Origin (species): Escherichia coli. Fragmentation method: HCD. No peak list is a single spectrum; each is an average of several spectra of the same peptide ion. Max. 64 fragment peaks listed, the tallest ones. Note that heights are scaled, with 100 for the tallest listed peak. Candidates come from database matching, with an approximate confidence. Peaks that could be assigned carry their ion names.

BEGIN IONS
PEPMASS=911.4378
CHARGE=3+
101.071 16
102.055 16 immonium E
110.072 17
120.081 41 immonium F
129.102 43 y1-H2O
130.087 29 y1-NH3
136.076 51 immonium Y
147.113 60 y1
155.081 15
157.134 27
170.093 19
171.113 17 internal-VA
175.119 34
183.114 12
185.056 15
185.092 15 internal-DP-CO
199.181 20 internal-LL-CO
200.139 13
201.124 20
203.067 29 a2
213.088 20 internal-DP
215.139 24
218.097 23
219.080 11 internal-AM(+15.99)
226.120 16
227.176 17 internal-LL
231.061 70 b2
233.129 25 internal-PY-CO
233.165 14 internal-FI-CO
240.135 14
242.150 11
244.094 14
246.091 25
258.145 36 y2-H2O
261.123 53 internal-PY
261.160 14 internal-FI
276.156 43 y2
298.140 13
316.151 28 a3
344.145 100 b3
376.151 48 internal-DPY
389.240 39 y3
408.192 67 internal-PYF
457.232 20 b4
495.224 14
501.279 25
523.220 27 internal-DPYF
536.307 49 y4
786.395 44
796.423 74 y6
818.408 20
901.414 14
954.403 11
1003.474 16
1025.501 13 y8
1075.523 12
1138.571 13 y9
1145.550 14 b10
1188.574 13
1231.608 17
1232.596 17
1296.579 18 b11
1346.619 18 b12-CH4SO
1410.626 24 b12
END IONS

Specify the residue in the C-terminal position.
K = lysine.

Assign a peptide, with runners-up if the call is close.
  DDLLEVAM(+15.99)ELENIALNDPYFIEK with a sodium ion in place of a proton (+21.982 Da) (unlocalised) [0.99]

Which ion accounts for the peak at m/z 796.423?
Identity of m/z 796.423: y6 - the last 6 residues (PYFIEK), charge 1+.

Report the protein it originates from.
Citrate synthase (gltA, P0ABH7), residues 334 to 356.

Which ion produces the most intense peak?
The peak at m/z 344.145 is the ion b3, which here means the first 3 residues (DDL), charge 1+.

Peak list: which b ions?
b2, b3, b4, b10, b11 and b12.